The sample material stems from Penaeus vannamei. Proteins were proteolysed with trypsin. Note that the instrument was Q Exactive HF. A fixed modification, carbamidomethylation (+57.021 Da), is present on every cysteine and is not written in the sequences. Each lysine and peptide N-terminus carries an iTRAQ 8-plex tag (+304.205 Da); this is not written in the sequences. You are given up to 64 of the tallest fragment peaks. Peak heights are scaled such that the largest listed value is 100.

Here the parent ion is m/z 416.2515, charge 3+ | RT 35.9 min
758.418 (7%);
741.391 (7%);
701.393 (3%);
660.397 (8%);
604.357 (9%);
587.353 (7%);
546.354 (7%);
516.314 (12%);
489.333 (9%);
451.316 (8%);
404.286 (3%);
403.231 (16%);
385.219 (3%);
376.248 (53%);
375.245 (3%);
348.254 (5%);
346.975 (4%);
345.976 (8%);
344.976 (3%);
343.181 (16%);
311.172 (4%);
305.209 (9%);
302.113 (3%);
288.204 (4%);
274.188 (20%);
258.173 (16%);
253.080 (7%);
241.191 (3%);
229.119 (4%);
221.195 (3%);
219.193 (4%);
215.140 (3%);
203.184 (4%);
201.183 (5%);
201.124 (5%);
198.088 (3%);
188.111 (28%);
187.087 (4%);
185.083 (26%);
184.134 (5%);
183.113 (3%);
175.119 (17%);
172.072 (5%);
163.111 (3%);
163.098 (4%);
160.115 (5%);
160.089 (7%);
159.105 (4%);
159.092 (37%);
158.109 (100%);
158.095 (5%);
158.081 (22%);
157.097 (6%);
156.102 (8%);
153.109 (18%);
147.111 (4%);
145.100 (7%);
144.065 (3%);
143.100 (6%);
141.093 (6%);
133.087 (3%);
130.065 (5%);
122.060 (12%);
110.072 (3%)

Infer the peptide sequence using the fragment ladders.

Given a precursor m/z of 416.2515 and a charge of 3+, the neutral mass equals 1245.733 Da.

Stepping through the y ions from the C-terminus, beginning from water plus a proton (19.018):
y1 175.119: +156.101 = R
y2 274.188: +99.069 = V
y3 403.231: +129.043 = E
y4 516.314: +113.083 = L/I
y5 587.353: +71.039 = A
y6 701.393: +114.040 = N
y7 758.418: +57.025 = G
Delta mass, final y ion to intact peptide (MH+): 488.32 = a gap that may be A + L/I, after taking off the terminal +304.21 (this step gives no order)

The b ladder begins at 1.007 (a proton) and is read from the N-terminus:
b1 376.248: +375.241 = A with the terminal +304.21
b2 489.333: +113.085 = L/I
b3 546.354: +57.021 = G
b4 660.397: +114.043 = N

Match: AIGNALEVR, calculated mass 1245.735 Da. The mass differences alone cannot distinguish L from I.

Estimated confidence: 0.99
Annotated peaks: b1 = 376.248, y2 = 274.188, y1 = 175.119, y3 = 403.231, y4 = 516.314, b2 = 489.333, b4 = 660.397, y5 = 587.353, y7 = 758.418, y7-NH3 = 741.391, b3 = 546.354, a1 = 348.254, y1-NH3 = 158.095, y6 = 701.393, y3-H2O = 385.219